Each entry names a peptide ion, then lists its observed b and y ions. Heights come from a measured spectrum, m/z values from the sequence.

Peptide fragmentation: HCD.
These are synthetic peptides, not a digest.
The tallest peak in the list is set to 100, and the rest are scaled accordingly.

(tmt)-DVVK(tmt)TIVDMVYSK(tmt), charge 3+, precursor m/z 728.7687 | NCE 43
345.197 26 b1
376.276 23 y1
444.266 17 b2
450.800 16 b4^2
463.308 33 y2
501.323 37 b5^2
543.334 14 b3
557.865 26 b6^2
607.400 13 b7^2
626.371 38 y3
664.913 100 b8^2
725.440 13 y4
730.433 20 b9^2
779.968 8 b10^2
821.486 3 y10^2
856.480 22 y5
861.499 2 b11^2
871.020 4 y11^2
900.592 4 b4
920.555 4 y12^2
971.507 11 y6
1001.640 3 b5
1070.575 9 y7
1114.724 1 b6
1183.659 3 y8
1284.707 3 y9
1328.819 3 b8

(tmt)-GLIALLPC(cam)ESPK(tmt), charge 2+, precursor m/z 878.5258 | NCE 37
287.192 11 b1
376.276 10 y1
400.276 36 b2
473.328 58 y2
473.747 3 y6^2
513.360 40 b3
560.361 22 y3
584.397 72 b4
689.403 7 y4
697.481 85 b5
810.565 57 b6
849.434 6 y5
946.487 100 y6
1059.571 20 y7
1067.648 1 b8
1172.655 8 y8
1196.691 3 b9
1243.692 11 y9
1283.723 3 b10
1356.776 4 y10

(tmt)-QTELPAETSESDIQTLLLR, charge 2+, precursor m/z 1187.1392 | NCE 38
175.119 22 y1
288.203 4 y2
358.229 40 b1
401.287 5 y3
459.276 25 b2
514.371 6 y4
588.319 100 b3
615.419 4 y5
701.403 42 b4
743.477 5 y6
798.456 4 b5
856.561 50 y7
869.493 7 b6
971.588 4 y8
998.536 9 b7
1058.620 10 y9
1099.583 4 b8
1186.615 4 b9
1187.663 14 y10
1274.695 6 y11
1315.658 2 b10
1375.743 9 y12
1504.785 3 y13
1517.717 6 b12
1575.822 3 y14
1630.801 2 b13
1672.875 25 y15
1785.959 4 y16
1915.002 1 y17

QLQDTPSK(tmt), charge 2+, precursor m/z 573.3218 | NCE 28
242.150 11 b2
331.208 3 y4^2
370.208 5 b3
376.276 14 y1
452.750 2 y6^2
463.308 9 y2
485.235 2 b4
560.361 100 y3
586.283 2 b5
661.408 23 y4
776.435 23 y5
904.494 18 y6

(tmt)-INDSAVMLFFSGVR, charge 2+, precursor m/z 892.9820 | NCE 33
175.119 31 y1
274.187 1 y2
331.209 5 y3
343.254 49 b1
418.241 6 y4
457.297 13 b2
565.309 7 y5
572.324 100 b3
659.356 10 b4
712.378 8 y6
730.393 19 b5
825.462 8 y7
829.462 28 b6
956.502 14 y8
960.502 23 b7
1055.571 9 y9
1073.586 18 b8
1126.608 7 y10
1213.640 51 y11
1220.655 9 b9
1328.667 7 y12
1367.723 4 b10
1442.710 28 y13
1454.755 2 b11
1511.777 2 b12

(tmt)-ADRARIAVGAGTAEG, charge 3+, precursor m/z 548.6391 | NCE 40
205.082 11 y2
276.119 5 y3
301.207 9 b1
400.240 5 b5^2
416.234 38 b2
492.301 5 b7^2
541.835 11 b8^2
570.346 33 b9^2
605.865 34 b10^2
634.375 100 b11^2
643.372 5 b4
684.899 88 b12^2
720.418 27 b13^2

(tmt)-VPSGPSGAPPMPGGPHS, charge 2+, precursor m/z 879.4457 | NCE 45
243.109 38 y2
329.239 100 b1
340.162 26 y3
390.179 2 y8^2
397.183 18 y4
426.291 4 b2
454.204 21 y5
513.323 12 b3
551.257 88 y6
570.345 25 b4
682.298 7 y7
754.430 6 b6
779.350 8 y8
811.451 28 b7
876.403 17 y9
882.488 31 b8
979.541 2 b9

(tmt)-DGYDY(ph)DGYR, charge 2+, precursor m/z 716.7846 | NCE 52
175.119 100 y1
338.182 8 y2
345.197 26 b1
395.204 67 y3
402.219 13 b2
510.231 7 y4
565.282 7 b3
680.309 26 b4